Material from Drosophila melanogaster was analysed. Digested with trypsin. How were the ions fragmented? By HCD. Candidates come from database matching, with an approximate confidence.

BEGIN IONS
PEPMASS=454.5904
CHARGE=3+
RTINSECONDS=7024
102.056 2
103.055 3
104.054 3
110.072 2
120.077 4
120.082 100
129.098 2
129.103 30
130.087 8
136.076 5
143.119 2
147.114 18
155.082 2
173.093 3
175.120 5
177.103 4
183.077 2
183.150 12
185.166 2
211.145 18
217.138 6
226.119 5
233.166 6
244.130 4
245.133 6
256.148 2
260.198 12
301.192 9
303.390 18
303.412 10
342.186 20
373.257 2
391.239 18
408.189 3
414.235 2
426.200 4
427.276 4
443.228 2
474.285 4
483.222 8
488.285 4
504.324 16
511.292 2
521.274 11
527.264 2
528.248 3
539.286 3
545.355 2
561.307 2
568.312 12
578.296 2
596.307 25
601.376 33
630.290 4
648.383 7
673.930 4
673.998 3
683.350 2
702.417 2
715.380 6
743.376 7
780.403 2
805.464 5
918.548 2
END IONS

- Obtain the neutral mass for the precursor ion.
  1360.749 Da, i.e. (m/z − 1.00728) × 3.

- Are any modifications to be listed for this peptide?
  Modifications to report: none.

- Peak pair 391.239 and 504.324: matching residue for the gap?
  That is a gap of 113.085, so it matches leucine or isoleucine (L/I) (residue mass 113.084).

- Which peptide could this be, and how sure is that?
    EADKIGFPLMIK (confident)

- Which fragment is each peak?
  y1 147.114
y2 260.198
y3 391.239
y4 504.324
y5 601.376
y5++ 301.192
y7 805.464
y8 918.548
y1-H2O 129.103
y1-NH3 130.087
b2-H2O 183.077
b4-H2O 426.200
b5-H2O 539.286
b6-H2O 596.307
b7-H2O 743.376
a1 102.056
a2 173.093
internal PL-CO 183.150
internal PL 211.145
internal LM-CO 217.138
internal DK 244.130
internal LM 245.133
internal PLM 342.186
internal DKIG 414.235
Imm-M 104.054
Imm-F 120.082